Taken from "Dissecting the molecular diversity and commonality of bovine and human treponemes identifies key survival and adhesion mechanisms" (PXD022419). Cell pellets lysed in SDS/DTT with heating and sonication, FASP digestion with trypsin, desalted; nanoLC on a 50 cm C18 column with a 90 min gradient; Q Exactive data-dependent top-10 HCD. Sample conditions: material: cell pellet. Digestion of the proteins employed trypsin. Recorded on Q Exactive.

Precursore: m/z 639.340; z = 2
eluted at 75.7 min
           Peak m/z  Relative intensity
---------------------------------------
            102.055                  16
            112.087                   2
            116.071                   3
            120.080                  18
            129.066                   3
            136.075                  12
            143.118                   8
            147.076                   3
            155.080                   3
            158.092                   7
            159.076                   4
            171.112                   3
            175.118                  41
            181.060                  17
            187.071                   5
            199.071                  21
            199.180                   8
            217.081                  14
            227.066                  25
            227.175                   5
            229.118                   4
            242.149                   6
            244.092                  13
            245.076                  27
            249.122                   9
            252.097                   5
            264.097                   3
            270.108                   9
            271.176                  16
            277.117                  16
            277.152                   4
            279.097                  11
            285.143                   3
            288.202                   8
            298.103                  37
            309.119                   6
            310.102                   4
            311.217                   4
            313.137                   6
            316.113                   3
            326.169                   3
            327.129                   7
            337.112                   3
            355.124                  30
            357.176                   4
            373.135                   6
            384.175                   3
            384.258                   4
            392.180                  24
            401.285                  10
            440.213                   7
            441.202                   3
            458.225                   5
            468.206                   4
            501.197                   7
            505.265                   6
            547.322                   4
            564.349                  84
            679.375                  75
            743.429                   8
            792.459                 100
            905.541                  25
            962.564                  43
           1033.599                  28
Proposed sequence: EDAGLIDYLLR (99%)
Modified residues: none
Chemical formula: C57H92N14O19
Explained intensity: 81%
Cleavages seen: 9 of 10
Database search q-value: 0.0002
Protein match: Flavin-dependent thymidylate synthase (thyX, A0AA87NT72)
Order taken from the database: E1-D2
Assignments: 792.459 = y6 | 564.349 = y4 | 679.375 = y5 | 962.564 = y8 | 175.118 = y1 | 298.103 = b3-H2O | 355.124 = b4-H2O | 1033.599 = y9 | 245.076 = b2 | 227.066 = b2-H2O | 905.541 = y7 | 392.180 = internal IDY | 102.055 = a1 | 271.176 = y2-NH3 | 217.081 = a2 | 244.092 = internal DAG | 136.075 = immonium Y | 279.097 = internal DY | 401.285 = y3 | 288.202 = y2 | 143.118 = internal GL-CO | 199.180 = internal LI-CO | 158.092 = y1-NH3 | 242.149 = internal AGL | 505.265 = internal LIDY | 373.135 = b4 | 187.071 = internal DA | 227.175 = internal LI | 229.118 = internal ID | 384.258 = y3-NH3 | 277.152 = internal YL | 357.176 = internal DAGL | 468.206 = b5-H2O | 159.076 = internal DA-CO | 547.322 = y4-NH3 | 171.112 = internal GL | 316.113 = b3 | 129.066 = internal AG | 112.087 = immonium R-NH3